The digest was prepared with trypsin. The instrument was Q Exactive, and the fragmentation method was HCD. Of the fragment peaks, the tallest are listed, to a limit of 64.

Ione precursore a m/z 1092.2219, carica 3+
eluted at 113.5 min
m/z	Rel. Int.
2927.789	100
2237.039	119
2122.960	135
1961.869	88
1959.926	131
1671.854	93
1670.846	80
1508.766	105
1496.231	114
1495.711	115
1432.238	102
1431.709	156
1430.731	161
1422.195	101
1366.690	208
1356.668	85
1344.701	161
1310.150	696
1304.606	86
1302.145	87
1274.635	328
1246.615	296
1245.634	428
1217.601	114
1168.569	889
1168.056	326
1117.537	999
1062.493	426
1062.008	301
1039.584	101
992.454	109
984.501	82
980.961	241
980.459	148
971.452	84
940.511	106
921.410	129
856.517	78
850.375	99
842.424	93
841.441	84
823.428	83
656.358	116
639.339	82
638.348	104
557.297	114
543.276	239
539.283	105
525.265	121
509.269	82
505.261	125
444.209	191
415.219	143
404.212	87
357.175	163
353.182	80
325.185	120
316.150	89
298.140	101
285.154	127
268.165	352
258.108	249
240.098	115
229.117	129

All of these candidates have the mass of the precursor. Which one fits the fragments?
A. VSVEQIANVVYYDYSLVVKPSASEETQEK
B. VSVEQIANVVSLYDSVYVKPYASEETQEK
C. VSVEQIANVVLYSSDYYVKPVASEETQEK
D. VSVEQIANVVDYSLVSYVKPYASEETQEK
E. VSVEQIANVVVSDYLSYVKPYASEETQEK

VSVEQIANVVLYSSDYYVKPVASEETQEK, listed as C.

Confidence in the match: very high
Matched peaks: VE internal (229.12), EQ-H2O internal (240.10), EQ internal (258.11), b3-H2O (268.17), ANV internal (285.15), SVE-H2O internal (298.14), SVE internal (316.15), VEQ internal (357.18), y3 (404.21), b4 (415.22), SVEQ internal (444.21), y4 (505.26), b5-H2O (525.27), b5 (543.28), b6-H2O (638.35), b6-NH3 (639.34), b6 (656.36), b8-H2O (823.43), b8 (841.44), y7 (850.38), y8 (921.41), b9 (940.51), y17-H2O²⁺ (971.45), y17²⁺ (980.46), y17²⁺ M+1 (980.96), b10 (1039.58), y18²⁺ (1062.01), y10 (1117.54), y20²⁺ (1168.06), y21²⁺ (1217.60), y11 (1245.63), y22²⁺ (1274.64), y23²⁺ (1310.15), y12 (1344.70), y24²⁺ (1366.69), y25-NH3²⁺ (1422.20), y25²⁺ (1430.73), y14 (1670.85), y14 M+1 (1671.85), y17 (1959.93), y18 (2122.96)